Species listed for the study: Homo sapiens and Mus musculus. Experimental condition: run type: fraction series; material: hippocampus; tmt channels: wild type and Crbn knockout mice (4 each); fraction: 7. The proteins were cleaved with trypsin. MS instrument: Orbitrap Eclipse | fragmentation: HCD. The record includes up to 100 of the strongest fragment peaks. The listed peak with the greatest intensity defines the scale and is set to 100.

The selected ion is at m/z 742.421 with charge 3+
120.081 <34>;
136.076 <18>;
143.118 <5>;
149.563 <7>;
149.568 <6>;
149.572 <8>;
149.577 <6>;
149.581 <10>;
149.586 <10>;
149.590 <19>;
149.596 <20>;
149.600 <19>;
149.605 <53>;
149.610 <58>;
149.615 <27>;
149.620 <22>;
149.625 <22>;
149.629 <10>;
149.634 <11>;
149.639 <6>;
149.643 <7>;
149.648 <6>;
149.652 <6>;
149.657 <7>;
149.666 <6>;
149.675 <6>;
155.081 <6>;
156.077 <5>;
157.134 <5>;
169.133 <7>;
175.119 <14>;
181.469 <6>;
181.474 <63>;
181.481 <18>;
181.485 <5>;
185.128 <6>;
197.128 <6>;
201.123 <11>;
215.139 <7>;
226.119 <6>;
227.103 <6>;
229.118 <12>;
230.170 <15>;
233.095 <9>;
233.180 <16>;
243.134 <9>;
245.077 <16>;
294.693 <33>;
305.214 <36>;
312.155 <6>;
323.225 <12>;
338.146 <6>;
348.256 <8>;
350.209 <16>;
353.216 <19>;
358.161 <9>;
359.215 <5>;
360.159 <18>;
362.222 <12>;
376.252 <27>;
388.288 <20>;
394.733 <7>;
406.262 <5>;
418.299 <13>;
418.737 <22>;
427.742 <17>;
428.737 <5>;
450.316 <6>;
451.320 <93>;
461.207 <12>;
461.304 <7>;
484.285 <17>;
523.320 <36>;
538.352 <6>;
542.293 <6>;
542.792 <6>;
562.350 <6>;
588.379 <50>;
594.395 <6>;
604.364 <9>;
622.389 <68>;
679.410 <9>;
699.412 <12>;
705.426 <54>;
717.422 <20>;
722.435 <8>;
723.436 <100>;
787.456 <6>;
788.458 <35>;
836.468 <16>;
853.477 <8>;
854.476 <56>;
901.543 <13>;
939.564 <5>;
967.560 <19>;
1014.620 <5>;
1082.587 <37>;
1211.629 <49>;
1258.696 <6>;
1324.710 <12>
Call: (+304.21)-AFVTMLDELLAEHK(+304.21) - near certain
Mods: a TMTpro tag on the N-terminus and a TMTpro tag on K14; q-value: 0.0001; Species: Mus musculus
Interpreted peaks: y1 at 451.320; y2 at 588.379; y2++ at 294.693; y3 at 717.422; y3++ at 359.215; y4 at 788.458; y4++ at 394.733; y5 at 901.543; y6 at 1014.620; y8 at 1258.696; b1 at 376.252; b2 at 523.320; b3 at 622.389; b4 at 723.436; b5 at 854.476; b6 at 967.560; b7 at 1082.587; b8 at 1211.629; b9 at 1324.710; y3-H2O at 699.412; y3-H2O++ at 350.209; b4-H2O at 705.426; b5-H2O at 836.468; a1 at 348.256; a3 at 594.395; a6 at 939.564; int(LA-CO) at 157.134; int(LA) at 185.128; int(VT) at 201.123; int(EL-CO) at 215.139; int(LD) at 229.118; int(TM) at 233.095; int(EL) at 243.134; int(DE) at 245.077; int(AEH) at 338.146; int(LDE) at 358.161; int(MLD) at 360.159; int(TMLD) at 461.207; immonium F at 120.081; tag ion at 305.214